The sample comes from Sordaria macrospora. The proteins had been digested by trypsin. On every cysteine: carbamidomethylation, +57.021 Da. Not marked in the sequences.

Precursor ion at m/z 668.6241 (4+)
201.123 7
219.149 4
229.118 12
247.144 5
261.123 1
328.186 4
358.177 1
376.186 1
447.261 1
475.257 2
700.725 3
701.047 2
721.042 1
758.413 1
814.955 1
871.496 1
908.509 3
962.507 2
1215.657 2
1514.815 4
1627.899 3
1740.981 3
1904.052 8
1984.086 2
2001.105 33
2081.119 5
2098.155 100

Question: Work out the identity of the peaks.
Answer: 201.123: a2, 219.149: internal VF-CO, 229.118: b2, 247.144: internal VF, 261.123: internal PY, 328.186: b3, 358.177: internal PPY, 376.186: internal EVF, 447.261: a4, 475.257: b4, 962.507: y8, 1215.657: y10, 1514.815: y13, 1627.899: y14, 1740.981: y15, 1904.052: y16, 1984.086: y17-NH3, 2001.105: y17, 2081.119: y18-NH3, 2098.155: y18

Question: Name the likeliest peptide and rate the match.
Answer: VEVFVPPYLLNGKPRPSFTLQNR (99%)

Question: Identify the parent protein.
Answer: WSC domain-containing protein (SMACR_04850, A0A8S8ZXU5), residues 764 to 786.

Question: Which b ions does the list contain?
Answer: b2, b3 and b4.

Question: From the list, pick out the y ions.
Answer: y8, y10, y13, y14, y15, y16, y17 and y18.